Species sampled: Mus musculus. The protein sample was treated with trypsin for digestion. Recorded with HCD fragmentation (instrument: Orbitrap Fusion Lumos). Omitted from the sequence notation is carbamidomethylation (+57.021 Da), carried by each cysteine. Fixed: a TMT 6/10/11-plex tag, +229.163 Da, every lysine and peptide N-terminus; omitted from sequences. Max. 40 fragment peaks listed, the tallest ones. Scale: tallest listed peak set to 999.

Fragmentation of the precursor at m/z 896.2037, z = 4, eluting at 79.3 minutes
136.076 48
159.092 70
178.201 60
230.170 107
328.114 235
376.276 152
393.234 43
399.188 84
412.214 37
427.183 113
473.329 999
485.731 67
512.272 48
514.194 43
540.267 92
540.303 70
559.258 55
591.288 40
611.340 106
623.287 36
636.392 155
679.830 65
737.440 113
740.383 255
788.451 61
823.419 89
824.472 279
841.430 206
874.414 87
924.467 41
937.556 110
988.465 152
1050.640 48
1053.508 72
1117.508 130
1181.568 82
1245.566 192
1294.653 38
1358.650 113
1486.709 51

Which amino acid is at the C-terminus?
The residue is lysine (K).

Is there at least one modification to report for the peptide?
Yes. Modification list: oxidation on M6.

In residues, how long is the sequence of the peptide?
It has 26 residues.

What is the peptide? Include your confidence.
1) YFAETM[+15.9949]EQLQNFTAWPDDVLISTYPK (99%)

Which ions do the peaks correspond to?
Y immonium at 136.076, W immonium at 159.092, intact tag at 230.170, internal-PDD at 328.114, y1 at 376.276, b1 at 393.234, internal-PDDV at 427.183, y2 at 473.329, internal-WPDD at 514.194, internal-PDDVL at 540.267, b2 at 540.303, b3 at 611.340, y3 at 636.392, y4 at 737.440, b4 at 740.383, b5-H2O at 823.419, y5 at 824.472, b5 at 841.430, b6-CH4SO at 924.467, y6 at 937.556, b6 at 988.465, y7 at 1050.640, b7-CH4SO at 1053.508, b7 at 1117.508, b8-CH4SO at 1181.568, b8 at 1245.566, b9-CH4SO at 1294.653, b9 at 1358.650, b10 at 1486.709